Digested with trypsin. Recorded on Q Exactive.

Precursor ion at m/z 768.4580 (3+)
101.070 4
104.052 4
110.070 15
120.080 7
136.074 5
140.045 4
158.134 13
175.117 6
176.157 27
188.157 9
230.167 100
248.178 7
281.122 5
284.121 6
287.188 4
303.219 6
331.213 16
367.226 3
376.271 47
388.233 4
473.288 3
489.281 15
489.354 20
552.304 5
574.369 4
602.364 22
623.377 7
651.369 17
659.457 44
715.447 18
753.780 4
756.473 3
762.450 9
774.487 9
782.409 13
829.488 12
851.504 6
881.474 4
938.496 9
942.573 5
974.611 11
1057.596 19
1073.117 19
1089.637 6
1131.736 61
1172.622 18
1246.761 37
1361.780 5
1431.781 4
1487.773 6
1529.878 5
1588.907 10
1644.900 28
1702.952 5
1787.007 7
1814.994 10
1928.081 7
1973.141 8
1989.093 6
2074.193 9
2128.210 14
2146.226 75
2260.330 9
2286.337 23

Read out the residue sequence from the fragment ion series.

Neutral precursor mass: 2302.352 Da, from m/z 768.4580 at charge 3+.

Reading from the C-terminal end, the y series starts at water plus a proton (19.018):
y1 376.271: +357.253 = K(+229.16)
y2 489.354: +113.083 = L/I
y4 659.457: +170.103 = a gap, perhaps A + V, or G + L/I
y5 774.487: +115.030 = D
y6 1131.736: +357.249 = K(+229.16)
y7 1246.761: +115.025 = D
y8 1361.780: +115.019 = D
y10 1588.907: +227.127 = a gap, perhaps A + R, or L/I + N, or Q + V
y ion 1973.141: +384.234 = residues left unassigned
Subtracting the last y ion from MH+: 330.22 = T with the terminal +229.16

b-ion ladder, read starting at the N-terminus, from a single proton (1.007):
b1 331.213: +330.206 = T with the terminal +229.16
b2 388.233: +57.020 = G
b3 489.281: +101.048 = T
b4 602.364: +113.083 = L/I
b5 715.447: +113.083 = L/I
b6 829.488: +114.041 = N
b7 942.573: +113.085 = L/I
b8 1057.596: +115.023 = D
b9 1172.622: +115.026 = D
b10 1529.878: +357.256 = K(+229.16)
b11 1644.900: +115.022 = D
b13 1814.994: +170.094 = a gap, perhaps A + V, or G + L/I
b14 1928.081: +113.087 = L/I
Beyond the last b ion, up to the whole peptide (MH+, less water): 357.27 = K(+229.16)

From these steps alone: [TMT6plex]-TGTLLNLDDK[TMT6plex]D{170.094}LK[TMT6plex]. Leu and Ile weigh the same, so both are written L.

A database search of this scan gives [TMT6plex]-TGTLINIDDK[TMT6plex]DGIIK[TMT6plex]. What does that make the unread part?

- GI: calculated 170.106, observed 170.094
Its calculated mass is 2302.372 Da, and the precursor gives 2302.352.

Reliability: secure, 99%
Peak identities: 230.167 cleaved tag; 1131.736 y6; 376.271 y1; 659.457 y4; 1246.761 y7; 1644.900 b11; 602.364 b4; 489.354 y2; 1057.596 b8; 715.447 b5; 1172.622 b9; 331.213 b1; 489.281 b3; 829.488 b6; 1588.907 y10; 1814.994 b13; 762.450 parent-18^3+; 774.487 y5; 1973.141 y14; 1928.081 b14; 1787.007 a13; 303.219 a1; 851.504 y11^2+; 1361.780 y8; 942.573 b7; 1529.878 b10; 388.233 b2; 574.369 a4; 756.473 y5-18; 473.288 int. DK[TMT6plex]